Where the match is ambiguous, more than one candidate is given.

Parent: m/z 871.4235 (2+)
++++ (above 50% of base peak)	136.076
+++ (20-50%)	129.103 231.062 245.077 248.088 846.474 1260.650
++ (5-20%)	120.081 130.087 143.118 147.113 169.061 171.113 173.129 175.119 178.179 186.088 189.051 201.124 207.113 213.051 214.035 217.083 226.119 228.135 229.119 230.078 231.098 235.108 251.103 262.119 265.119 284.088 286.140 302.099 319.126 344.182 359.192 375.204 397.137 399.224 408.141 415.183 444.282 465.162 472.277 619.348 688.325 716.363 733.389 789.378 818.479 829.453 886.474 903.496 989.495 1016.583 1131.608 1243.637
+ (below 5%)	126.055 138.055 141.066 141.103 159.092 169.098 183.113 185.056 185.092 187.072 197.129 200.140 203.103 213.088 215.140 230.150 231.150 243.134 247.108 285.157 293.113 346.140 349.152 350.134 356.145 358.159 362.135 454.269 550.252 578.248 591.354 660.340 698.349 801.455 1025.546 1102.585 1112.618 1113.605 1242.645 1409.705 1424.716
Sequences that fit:
- KTEIFNIGLDEYAND | 99%
Modified residues: none
Formula: C77H116N18O28
Monoisotopic mass: 1740.8206 Da
Mass error: +6.8 ppm
Explained intensity: 70%
Cleavages seen: 12 of 14
Termini: one end was not made by the enzyme
Stretches of unproven order: K1-T2, N14-D15
Ions assigned:
* 136.076 = Y immonium
* 248.088 = y2
* 1260.650 = b11
* 231.062 = y2-17
* 245.077 = DE internal
* 846.474 = b7
* 120.081 = F immonium
* 1131.608 = b10
* 186.088 = AN internal
* 235.108 = YA internal
* 733.389 = b6
* 903.496 = b8
* 207.113 = YA-28 internal
* 716.363 = b6-17
* 408.141 = DEY internal
* 472.277 = b4
* 619.348 = b5
* 302.099 = y3-17
* 286.140 = GLD internal
* 262.119 = FN internal
* 1016.583 = b9
* 818.479 = a7
* 375.204 = IFN internal
* 229.119 = LD internal
* 201.124 = LD-28 internal
* 228.135 = NI internal
* 231.098 = TE internal
* 444.282 = a4
* 465.162 = y4-17
* 319.126 = y3
* 171.113 = IG internal
* 344.182 = TEI internal
* 143.118 = IG-28 internal
* 415.183 = GLDE internal
* 829.453 = b7-17
* 886.474 = b8-17
* 359.192 = b3
* 230.078 = y2-18
* 265.119 = EY-28 internal
* 399.224 = IGLD internal
* 217.083 = DE-28 internal
* 293.113 = EY internal
* 200.140 = NI-28 internal
* 203.103 = TE-28 internal
* 591.354 = a5
* 1113.605 = b10-18
* 215.140 = EI-28 internal
* 349.152 = YAN internal
* 454.269 = b4-18
* 243.134 = EI internal
* 213.088 = TE-18 internal
* 285.157 = NIG internal
* 1242.645 = b11-18
* 358.159 = LDE internal
* 230.150 = b2

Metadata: The peptides come from proteins digested with trypsin. Instrument: Orbitrap Fusion Lumos; fragmentation: HCD.